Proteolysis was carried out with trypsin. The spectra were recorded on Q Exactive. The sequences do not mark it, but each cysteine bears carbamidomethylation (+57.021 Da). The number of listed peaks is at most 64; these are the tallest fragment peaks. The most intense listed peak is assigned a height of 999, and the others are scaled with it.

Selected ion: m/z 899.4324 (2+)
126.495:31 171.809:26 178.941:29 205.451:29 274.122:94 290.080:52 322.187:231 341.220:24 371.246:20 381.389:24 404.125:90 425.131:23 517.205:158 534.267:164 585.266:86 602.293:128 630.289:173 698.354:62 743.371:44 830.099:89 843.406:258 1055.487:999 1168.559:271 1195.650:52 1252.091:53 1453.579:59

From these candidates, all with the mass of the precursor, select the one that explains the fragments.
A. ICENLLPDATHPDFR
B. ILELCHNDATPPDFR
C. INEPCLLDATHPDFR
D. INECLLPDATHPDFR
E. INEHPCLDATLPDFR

A
In terms of matched b and y ions, the counts are 10 for A, 3 for B, 3 for C, 8 for D and 2 for E.

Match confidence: 0.99
Peaks accounted for: 274.122 = b2, 290.080 = int(CE), 322.187 = y2, 341.220 = int(NLL), 404.125 = int(CEN), 517.205 = b4, 534.267 = y4, 602.293 = a5, 630.289 = b5, 698.354 = y12++, 743.371 = b6, 843.406 = y7, 1055.487 = y9, 1168.559 = y10